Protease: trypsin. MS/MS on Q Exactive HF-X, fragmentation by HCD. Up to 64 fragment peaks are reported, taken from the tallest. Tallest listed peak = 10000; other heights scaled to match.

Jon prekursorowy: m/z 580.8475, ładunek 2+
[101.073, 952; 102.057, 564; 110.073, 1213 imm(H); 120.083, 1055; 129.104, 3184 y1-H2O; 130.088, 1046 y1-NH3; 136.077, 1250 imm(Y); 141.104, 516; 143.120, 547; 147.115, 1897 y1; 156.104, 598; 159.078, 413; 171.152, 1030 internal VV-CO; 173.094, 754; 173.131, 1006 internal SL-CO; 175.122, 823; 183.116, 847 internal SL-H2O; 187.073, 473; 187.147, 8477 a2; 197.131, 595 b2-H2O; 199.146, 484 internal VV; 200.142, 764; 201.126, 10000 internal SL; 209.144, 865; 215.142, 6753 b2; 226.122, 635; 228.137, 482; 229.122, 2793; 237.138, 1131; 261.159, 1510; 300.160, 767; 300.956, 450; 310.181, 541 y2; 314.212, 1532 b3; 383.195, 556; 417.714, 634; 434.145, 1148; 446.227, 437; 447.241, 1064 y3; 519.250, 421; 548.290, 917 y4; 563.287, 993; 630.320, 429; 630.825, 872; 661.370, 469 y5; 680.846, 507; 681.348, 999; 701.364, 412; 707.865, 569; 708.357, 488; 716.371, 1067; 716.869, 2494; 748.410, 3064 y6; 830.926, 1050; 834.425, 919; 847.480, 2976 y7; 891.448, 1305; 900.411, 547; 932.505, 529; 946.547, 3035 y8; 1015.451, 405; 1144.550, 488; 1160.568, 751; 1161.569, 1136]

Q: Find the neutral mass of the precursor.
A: A neutral mass of 1159.680 Da follows from (m/z − 1.00728) × 2.

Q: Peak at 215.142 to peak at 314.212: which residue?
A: The gap comes to 99.070. The residue that fits is valine (V), residue mass 99.068.

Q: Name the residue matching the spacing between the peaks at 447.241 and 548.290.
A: The spacing of 101.049 matches threonine (T), whose residue mass is 101.048.

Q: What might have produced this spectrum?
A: TLVVSLTHYK
How sure: 99%

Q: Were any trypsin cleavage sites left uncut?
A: None present.